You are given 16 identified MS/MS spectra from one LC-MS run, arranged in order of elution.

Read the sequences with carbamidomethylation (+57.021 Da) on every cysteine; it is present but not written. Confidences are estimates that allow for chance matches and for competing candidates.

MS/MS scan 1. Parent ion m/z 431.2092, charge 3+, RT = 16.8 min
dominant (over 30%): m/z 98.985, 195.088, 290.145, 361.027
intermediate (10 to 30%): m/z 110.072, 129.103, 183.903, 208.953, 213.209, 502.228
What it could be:
1) GHNPLRDPDDR - good, 90%
Modified residues: none; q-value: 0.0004; Stretches of unproven order: G1-H2, N3-D7, P8-D9, D10-R11
Identified fragments:
m/z 110.072: imm H
m/z 195.088: b2
m/z 290.145: y2
m/z 502.228: y4

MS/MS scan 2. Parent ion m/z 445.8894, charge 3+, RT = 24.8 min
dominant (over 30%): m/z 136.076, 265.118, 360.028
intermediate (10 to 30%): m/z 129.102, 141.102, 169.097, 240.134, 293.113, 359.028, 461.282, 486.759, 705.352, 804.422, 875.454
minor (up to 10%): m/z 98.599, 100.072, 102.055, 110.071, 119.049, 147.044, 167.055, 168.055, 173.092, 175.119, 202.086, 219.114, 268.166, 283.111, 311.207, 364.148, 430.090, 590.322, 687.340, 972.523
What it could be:
1) YEAPAVDETRGK - firm, 99%
Modified residues: none; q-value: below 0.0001; Stretches of unproven order: Y1-E2, T9-K12
Identified fragments:
m/z 102.055: imm E
m/z 129.102: y1-H2O
m/z 136.076: imm Y
m/z 141.102: int(AP-CO)
m/z 169.097: int(AP)
m/z 240.134: int(APA)
m/z 265.118: a2
m/z 268.166: int(PAV)
m/z 293.113: b2
m/z 364.148: b3
m/z 461.282: y4
m/z 486.759: y9^2
m/z 590.322: y5
m/z 687.340: y6-H2O
m/z 705.352: y6
m/z 804.422: y7
m/z 875.454: y8
m/z 972.523: y9

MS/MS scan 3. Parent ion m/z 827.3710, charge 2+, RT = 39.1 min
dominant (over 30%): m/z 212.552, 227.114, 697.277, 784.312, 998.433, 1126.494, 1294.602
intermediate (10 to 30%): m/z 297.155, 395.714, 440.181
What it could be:
1) STGNPAGATISPDEEHA - good, 90%
Modified residues: none; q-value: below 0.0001; Stretches of unproven order: S1-N4, P5-A6, G7-A8, T9-I10, P12-E15, H16-A17
Identified fragments:
m/z 227.114: y2
m/z 297.155: int(PAGA)
m/z 440.181: b5-NH3
m/z 697.277: y6
m/z 784.312: y7
m/z 998.433: y9
m/z 1126.494: y11
m/z 1294.602: y13

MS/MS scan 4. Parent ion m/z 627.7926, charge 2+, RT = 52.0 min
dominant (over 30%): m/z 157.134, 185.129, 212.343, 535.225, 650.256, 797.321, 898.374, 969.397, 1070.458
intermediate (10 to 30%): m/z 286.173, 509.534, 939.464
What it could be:
1) ALTATFDEACR - firm, 99%
Modified residues: only the fixed ones; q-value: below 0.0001; Stretches of unproven order: A1-L2, E8-R11
Identified fragments:
m/z 157.134: a2
m/z 185.129: b2
m/z 286.173: b3
m/z 535.225: y4
m/z 650.256: y5
m/z 797.321: y6
m/z 898.374: y7
m/z 969.397: y8
m/z 1070.458: y9

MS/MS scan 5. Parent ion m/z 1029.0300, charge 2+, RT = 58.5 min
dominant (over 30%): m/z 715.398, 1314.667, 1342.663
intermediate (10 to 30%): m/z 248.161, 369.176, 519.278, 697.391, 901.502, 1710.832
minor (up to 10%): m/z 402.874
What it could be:
1) GQEVRDTGEAISVPVGDVTK - good, 90%
Modified residues: none; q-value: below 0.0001; Stretches of unproven order: G1-I11, S12-V13, P14-V15, G16-D17, T19-K20
Identified fragments:
m/z 248.161: y2
m/z 369.176: int(PVGD)
m/z 519.278: y5
m/z 697.391: y7-H2O
m/z 715.398: y7
m/z 901.502: y9
m/z 1314.667: a13
m/z 1342.663: b13
m/z 1710.832: b17

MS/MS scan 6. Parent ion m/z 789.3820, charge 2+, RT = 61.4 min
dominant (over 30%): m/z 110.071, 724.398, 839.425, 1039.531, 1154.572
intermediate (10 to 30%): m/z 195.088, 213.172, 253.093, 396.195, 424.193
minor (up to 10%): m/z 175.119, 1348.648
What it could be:
1) GTAGHDSIDFSTLTR - good, 90%
Modified residues: none; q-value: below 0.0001; Stretches of unproven order: G1-A3, G4-H5, D6-I8, F10-T14
Identified fragments:
m/z 110.071: imm H
m/z 175.119: y1
m/z 195.088: int(GH)
m/z 253.093: int(HD)
m/z 424.193: b5
m/z 724.398: y6
m/z 839.425: y7
m/z 1154.572: y10
m/z 1348.648: y12

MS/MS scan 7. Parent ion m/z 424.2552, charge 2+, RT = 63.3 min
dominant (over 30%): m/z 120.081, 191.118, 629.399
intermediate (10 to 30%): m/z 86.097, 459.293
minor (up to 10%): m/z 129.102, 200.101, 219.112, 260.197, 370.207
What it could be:
1) AFGIAQLK - good, 90%
Modified residues: none; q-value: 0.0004; Stretches of unproven order: A1-F2, G3-I4, A5-Q6, L7-K8
Identified fragments:
m/z 86.097: imm L/I
m/z 120.081: imm F
m/z 129.102: y1-H2O
m/z 191.118: a2
m/z 200.101: int(AQ)
m/z 219.112: b2
m/z 260.197: y2
m/z 370.207: int(GIAQ)
m/z 459.293: y4
m/z 629.399: y6

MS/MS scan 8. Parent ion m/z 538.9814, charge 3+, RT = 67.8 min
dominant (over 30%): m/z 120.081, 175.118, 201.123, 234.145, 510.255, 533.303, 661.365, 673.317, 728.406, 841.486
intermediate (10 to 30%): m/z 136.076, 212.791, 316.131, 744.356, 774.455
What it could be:
1) GRGSVATVLIQSGTLR - good, 90%
Modified residues: none; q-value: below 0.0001; Stretches of unproven order: G1-V8, S12-L15
Identified fragments:
m/z 175.118: y1
m/z 201.123: int(TV)
m/z 533.303: y5
m/z 661.365: y6
m/z 728.406: b8
m/z 774.455: y7
m/z 841.486: b9

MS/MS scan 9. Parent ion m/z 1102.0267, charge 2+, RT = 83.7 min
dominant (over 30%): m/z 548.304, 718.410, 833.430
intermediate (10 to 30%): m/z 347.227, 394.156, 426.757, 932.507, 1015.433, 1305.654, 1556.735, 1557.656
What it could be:
1) IAYNADGGHDAWVDAVSNSIK - good, 90%
Modified residues: none; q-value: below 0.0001; Stretches of unproven order: I1-W12, A15-V16, S17-N18, S19-K21
Identified fragments:
m/z 347.227: y3
m/z 548.304: y5
m/z 718.410: y7
m/z 833.430: y8
m/z 932.507: y9

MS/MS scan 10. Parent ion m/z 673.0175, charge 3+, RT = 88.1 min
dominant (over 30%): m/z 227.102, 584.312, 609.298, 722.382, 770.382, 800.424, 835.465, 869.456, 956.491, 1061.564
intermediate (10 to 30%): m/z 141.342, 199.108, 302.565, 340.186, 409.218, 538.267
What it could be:
1) DRAAVAEGVSPELLAEYAR - firm, 99%
Modified residues: none; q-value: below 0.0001; Stretches of unproven order: D1-A6, E7-G8, P11-E12, Y17-R19
Identified fragments:
m/z 199.108: int(PE-CO)
m/z 227.102: int(PE)
m/z 340.186: int(PEL)
m/z 409.218: y3
m/z 538.267: y4
m/z 584.312: b6
m/z 609.298: y5
m/z 722.382: y6
m/z 770.382: b8
m/z 835.465: y7
m/z 869.456: b9
m/z 956.491: b10
m/z 1061.564: y9

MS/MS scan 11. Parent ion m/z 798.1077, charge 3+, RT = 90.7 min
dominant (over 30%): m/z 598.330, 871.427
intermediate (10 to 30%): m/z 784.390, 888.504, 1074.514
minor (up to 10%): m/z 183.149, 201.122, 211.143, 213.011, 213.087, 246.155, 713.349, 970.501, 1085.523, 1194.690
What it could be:
1) KKPLEVLSLADLDVSADPSAAPR - good, 90%
Modified residues: none; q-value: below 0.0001; Stretches of unproven order: K1-D11, P18-R23
Identified fragments:
m/z 183.149: int(PL-CO)
m/z 201.122: int(LS)
m/z 211.143: int(PL)
m/z 213.087: int(DP)
m/z 598.330: y6
m/z 713.349: y7
m/z 784.390: y8
m/z 871.427: y9
m/z 970.501: y10
m/z 1085.523: y11
m/z 1194.690: b11

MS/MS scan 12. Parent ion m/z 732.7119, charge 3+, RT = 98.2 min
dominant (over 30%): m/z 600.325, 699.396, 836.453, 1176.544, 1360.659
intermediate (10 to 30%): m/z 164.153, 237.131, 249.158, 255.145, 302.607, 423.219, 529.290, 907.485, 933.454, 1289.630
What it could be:
1) YLEREIEQDLAHVAWAPR - good, 90%
Modified residues: none; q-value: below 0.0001; Stretches of unproven order: Y1-E7, Q8-D9, W15-R18
Identified fragments:
m/z 237.131: int(HV)
m/z 249.158: a2
m/z 255.145: y2-NH3
m/z 529.290: y4
m/z 600.325: y5
m/z 699.396: y6
m/z 836.453: y7
m/z 907.485: y8
m/z 933.454: b7
m/z 1176.544: b9
m/z 1289.630: b10
m/z 1360.659: b11

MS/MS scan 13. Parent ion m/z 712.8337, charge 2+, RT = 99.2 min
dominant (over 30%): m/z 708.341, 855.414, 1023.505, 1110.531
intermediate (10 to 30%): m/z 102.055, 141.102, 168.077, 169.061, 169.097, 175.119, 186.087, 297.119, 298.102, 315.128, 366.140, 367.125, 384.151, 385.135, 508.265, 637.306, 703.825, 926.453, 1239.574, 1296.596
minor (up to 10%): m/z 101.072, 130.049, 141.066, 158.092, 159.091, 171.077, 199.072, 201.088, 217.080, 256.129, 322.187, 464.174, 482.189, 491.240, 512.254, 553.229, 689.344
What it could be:
1) QGESPAFAEWFR - firm, 99%
Modified residues: none; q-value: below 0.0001; Stretches of unproven order: none
Identified fragments:
m/z 101.072: a1
m/z 102.055: imm E
m/z 141.102: int(PA-CO)
m/z 158.092: a2
m/z 159.091: imm W
m/z 168.077: b2-H2O
m/z 169.061: b2-NH3
m/z 169.097: int(PA)
m/z 175.119: y1
m/z 186.087: b2
m/z 199.072: int(ES-H2O)
m/z 201.088: int(AE)
m/z 217.080: int(ES)
m/z 256.129: int(SPA)
m/z 297.119: b3-H2O
m/z 298.102: b3-NH3
m/z 315.128: b3
m/z 322.187: y2
m/z 384.151: b4-H2O
m/z 385.135: b4-NH3
m/z 482.189: b5-NH3
m/z 491.240: y3-NH3
m/z 508.265: y3
m/z 512.254: y8^2
m/z 553.229: b6-NH3
m/z 637.306: y4
m/z 703.825: parent-H2O^2
m/z 708.341: y5
m/z 855.414: y6
m/z 926.453: y7
m/z 1023.505: y8
m/z 1110.531: y9
m/z 1239.574: y10
m/z 1296.596: y11

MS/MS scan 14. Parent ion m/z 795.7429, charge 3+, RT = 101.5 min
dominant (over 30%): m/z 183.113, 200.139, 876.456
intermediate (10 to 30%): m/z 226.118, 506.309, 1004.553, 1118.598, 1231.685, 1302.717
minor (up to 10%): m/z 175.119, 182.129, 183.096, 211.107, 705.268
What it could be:
1) QVDDYTFTIALNKPASDFALR - good, 90%
Modified residues: none; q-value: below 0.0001; Stretches of unproven order: Q1-I9, P14-D17, F18-L20
Identified fragments:
m/z 175.119: y1
m/z 200.139: a2
m/z 211.107: b2-NH3
m/z 506.309: y4
m/z 705.268: b6-NH3
m/z 876.456: y8
m/z 1004.553: y9
m/z 1118.598: y10
m/z 1231.685: y11
m/z 1302.717: y12

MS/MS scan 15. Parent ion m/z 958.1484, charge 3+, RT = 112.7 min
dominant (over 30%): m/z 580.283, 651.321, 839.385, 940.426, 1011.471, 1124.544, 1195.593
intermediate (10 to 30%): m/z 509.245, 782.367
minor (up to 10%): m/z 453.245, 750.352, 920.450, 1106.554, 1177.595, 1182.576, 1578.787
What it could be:
1) GGGSLVTSVATHDPEVAVALATGMAAYNGR - good, 90%
Modified residues: none; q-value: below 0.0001; Stretches of unproven order: G1-D13, P14-A17, Y27-R30
Identified fragments:
m/z 453.245: b6-H2O
m/z 509.245: y4
m/z 580.283: y5
m/z 651.321: y6
m/z 782.367: y7
m/z 839.385: y8
m/z 940.426: y9
m/z 1011.471: y10
m/z 1106.554: y11-H2O
m/z 1124.544: y11
m/z 1177.595: y12-H2O
m/z 1182.576: b13
m/z 1195.593: y12
m/z 1578.787: b17

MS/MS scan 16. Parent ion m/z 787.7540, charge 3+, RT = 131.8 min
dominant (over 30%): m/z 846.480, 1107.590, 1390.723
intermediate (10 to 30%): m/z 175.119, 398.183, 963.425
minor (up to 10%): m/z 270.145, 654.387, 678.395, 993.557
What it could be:
1) SSLGPLVGIM(ox)PWNFPAYQIVR - good, 90%
Modified residues: oxidation on M10; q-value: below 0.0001; Stretches of unproven order: S1-V7, G8-M10, P11-W12, P15-A16, Y17-V20
Identified fragments:
m/z 175.119: y1
m/z 270.145: b3-H2O
m/z 398.183: int(PWN)
m/z 654.387: b7
m/z 678.395: y5
m/z 846.480: y7
m/z 993.557: y8
m/z 1107.590: y9
m/z 1390.723: y11

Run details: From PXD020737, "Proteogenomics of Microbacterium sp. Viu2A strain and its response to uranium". The material is from Microbacterium sp. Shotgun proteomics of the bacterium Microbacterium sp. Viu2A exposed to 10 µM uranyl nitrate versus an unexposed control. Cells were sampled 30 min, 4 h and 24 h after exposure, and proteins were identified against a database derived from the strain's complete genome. Sample conditions: strain: Viu2A. Protein cleavage by trypsin. Acquired on Q Exactive HF.